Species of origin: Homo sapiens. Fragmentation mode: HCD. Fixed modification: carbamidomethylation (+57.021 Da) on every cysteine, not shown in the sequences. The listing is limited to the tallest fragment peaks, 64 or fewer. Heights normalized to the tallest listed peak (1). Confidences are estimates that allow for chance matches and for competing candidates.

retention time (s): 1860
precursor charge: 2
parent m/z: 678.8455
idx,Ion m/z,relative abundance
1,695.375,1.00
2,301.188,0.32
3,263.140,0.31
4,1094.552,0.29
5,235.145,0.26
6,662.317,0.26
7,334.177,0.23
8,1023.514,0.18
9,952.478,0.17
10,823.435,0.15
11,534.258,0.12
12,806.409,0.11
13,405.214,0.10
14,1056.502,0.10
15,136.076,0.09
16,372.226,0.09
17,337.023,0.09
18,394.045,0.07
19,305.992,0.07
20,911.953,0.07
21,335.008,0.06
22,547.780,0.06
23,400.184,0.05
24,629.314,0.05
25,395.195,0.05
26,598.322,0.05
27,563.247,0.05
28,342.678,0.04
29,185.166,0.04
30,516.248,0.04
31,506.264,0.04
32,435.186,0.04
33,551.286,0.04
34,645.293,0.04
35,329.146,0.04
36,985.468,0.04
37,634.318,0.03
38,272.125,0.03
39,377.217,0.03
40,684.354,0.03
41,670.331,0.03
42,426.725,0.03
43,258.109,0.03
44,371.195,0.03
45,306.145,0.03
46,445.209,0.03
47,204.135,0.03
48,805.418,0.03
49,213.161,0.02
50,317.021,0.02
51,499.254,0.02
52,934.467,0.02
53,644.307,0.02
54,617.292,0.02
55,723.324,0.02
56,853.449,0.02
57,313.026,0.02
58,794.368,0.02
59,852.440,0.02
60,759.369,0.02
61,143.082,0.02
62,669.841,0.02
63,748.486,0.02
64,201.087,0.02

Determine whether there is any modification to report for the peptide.
No, there is none to report.

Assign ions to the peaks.
136.076 = immonium Y; 143.082 = AA internal; 201.087 = AE internal; 204.135 = y2; 235.145 = a2; 258.109 = EQ internal; 263.140 = b2; 272.125 = AAE internal; 301.188 = y3; 306.145 = YAA internal; 329.146 = AEQ internal; 334.177 = b3; 372.226 = y4; 377.217 = a4; 395.195 = PPEA internal; 400.184 = AAEQ internal; 405.214 = b4; 435.186 = YAAE internal; 506.264 = a5; 516.248 = b5-H2O; 534.258 = b5; 547.780 = y11 2+; 598.322 = y6; 629.314 = y12 2+; 634.318 = a6; 644.307 = b6-H2O; 645.293 = b6-NH3; 662.317 = b6; 669.841 = parent-H2O 2+; 670.331 = parent-NH3 2+; 695.375 = y7; 759.369 = b7; 805.418 = y8-H2O; 806.409 = y8-NH3; 823.435 = y8; 934.467 = y9-H2O; 952.478 = y9; 985.468 = b9; 1023.514 = y10; 1056.502 = b10; 1094.552 = y11

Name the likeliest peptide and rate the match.
VYAAEQPPEAPGK (0.99)